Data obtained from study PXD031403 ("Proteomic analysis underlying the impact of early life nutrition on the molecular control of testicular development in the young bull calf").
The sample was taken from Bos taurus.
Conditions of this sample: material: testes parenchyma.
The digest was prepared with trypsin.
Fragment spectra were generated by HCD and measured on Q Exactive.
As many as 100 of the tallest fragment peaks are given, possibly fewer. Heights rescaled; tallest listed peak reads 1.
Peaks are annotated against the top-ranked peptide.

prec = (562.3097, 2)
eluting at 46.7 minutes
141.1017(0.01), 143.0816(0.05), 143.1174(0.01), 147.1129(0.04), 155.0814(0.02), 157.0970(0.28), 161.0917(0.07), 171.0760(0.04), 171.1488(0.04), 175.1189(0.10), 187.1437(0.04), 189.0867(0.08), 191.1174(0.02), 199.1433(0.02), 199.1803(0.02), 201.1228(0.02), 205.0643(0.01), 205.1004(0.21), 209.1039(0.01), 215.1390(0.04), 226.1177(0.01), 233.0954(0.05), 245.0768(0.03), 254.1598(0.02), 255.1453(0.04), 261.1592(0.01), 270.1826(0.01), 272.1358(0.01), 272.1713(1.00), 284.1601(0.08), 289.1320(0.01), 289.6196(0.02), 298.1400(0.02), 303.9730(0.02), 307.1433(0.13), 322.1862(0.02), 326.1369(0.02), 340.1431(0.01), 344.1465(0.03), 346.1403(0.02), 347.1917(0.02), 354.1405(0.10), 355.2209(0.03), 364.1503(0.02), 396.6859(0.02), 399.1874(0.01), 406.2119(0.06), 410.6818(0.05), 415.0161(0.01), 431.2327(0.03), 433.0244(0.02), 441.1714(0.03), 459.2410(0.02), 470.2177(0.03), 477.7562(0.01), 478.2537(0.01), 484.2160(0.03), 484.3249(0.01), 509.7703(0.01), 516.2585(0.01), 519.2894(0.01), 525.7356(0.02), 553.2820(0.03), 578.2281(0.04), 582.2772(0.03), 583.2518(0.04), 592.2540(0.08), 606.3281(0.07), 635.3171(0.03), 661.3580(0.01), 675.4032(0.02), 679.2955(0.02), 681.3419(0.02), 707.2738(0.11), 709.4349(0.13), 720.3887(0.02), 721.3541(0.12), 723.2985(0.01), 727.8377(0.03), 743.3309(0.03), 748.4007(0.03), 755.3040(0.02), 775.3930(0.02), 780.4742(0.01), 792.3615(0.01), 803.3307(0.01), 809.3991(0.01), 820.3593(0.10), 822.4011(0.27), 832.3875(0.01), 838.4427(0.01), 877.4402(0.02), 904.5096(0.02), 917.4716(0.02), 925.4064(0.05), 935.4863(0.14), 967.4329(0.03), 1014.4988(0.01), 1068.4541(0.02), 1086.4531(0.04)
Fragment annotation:
mz,ion
175.12,y1
484.32,y4
709.43,y7
355.22,y7 2+
780.47,y8
245.08,b2
344.15,b3
326.14,b3-H2O
Best candidate: EDVAPGAPVLR
Confidence: high
PTMs: none | Formula: C49H82N14O16 | Error: +1.4 ppm | Cleavages seen: 5 of 10 | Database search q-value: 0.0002 | Protein: Cadherin EGF LAG seven-pass G-type receptor 2 (CELSR2, G3MXZ5) | Residues: 407-417 | Protein's organism: Bos taurus | Order taken from the database: E1-D2, P5-A7, P8-L10
Probable co-eluting peptide: STLTDSLVC(+57.02)K, charge 2, m/z 562.29; its peaks: y1 147.11, b2 189.09, y2 307.14, y3 406.21, y5 606.33, y6 721.35, y7 822.40, y8 935.49